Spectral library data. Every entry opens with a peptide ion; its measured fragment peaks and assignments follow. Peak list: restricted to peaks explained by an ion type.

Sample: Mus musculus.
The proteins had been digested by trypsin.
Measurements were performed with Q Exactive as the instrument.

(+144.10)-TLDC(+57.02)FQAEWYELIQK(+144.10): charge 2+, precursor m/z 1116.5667
	mz:136.0750 ab:24 <immonium Y>
	mz:145.1080 ab:24 <cleaved tag>
	mz:159.0910 ab:24 <immonium W>
	mz:218.1610 ab:24 <a1>
	mz:246.1570 ab:30 <b1>
	mz:291.2140 ab:100 <y1>
	mz:401.2630 ab:30 <y2-H2O>
	mz:402.2470 ab:44 <y2-NH3>
	mz:419.2740 ab:20 <y2>
	mz:474.2670 ab:85 <b3>
	mz:479.1920 ab:22 <EWY internal>
	mz:532.3570 ab:23 <y3>
	mz:645.4410 ab:21 <y4>
	mz:909.4280 ab:19 <b6>
	mz:937.4520 ab:45 <y13++>
	mz:1109.5040 ab:23 <b8>
How sure: 99%

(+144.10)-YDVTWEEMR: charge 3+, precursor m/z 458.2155
	mz:102.0550 ab:21 <immonium E>
	mz:136.0760 ab:68 <immonium Y>
	mz:145.1080 ab:47 <cleaved tag>
	mz:158.0930 ab:21 <y1-NH3>
	mz:159.0920 ab:100 <immonium W>
	mz:175.1190 ab:77 <y1>
	mz:201.1230 ab:22 <VT internal>
	mz:306.1590 ab:44 <y2>
	mz:423.1990 ab:97 <b2>
	mz:435.2020 ab:30 <y3>
	mz:522.2680 ab:30 <b3>
	mz:564.2440 ab:44 <y4>
	mz:605.3060 ab:22 <b4-H2O>
	mz:750.3220 ab:26 <y5>
How sure: 99%

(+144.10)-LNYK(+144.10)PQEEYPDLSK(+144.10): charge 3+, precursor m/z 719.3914
	mz:136.0760 ab:85 <immonium Y>
	mz:145.1090 ab:100 <cleaved tag>
	mz:213.0870 ab:29 <PD internal>
	mz:230.1980 ab:21 <a1>
	mz:258.1930 ab:23 <b1>
	mz:291.2150 ab:90 <y1>
	mz:372.2360 ab:15 <b2>
	mz:378.2470 ab:68 <y2>
	mz:404.2510 ab:31 <b4++>
	mz:491.3310 ab:74 <y3>
	mz:516.8080 ab:24 <b6++>
	mz:550.3120 ab:17 <NYK(+144.10) internal>
	mz:581.3300 ab:38 <b7++>
	mz:606.3600 ab:34 <y4>
	mz:645.8510 ab:45 <b8++>
	mz:703.4120 ab:87 <y5>
	mz:807.4990 ab:35 <b4>
	mz:866.4750 ab:16 <y6>
How sure: 99%

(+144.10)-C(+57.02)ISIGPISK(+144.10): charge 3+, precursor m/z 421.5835
	mz:145.1080 ab:43 <cleaved tag>
	mz:291.2150 ab:100 <y1>
	mz:305.1400 ab:20 <b1>
	mz:378.2470 ab:68 <y2>
	mz:418.2240 ab:12 <b2>
	mz:487.2450 ab:27 <b3-H2O>
	mz:491.3300 ab:18 <y3>
	mz:505.2560 ab:28 <b3>
	mz:675.3630 ab:18 <b5>
How sure: 99%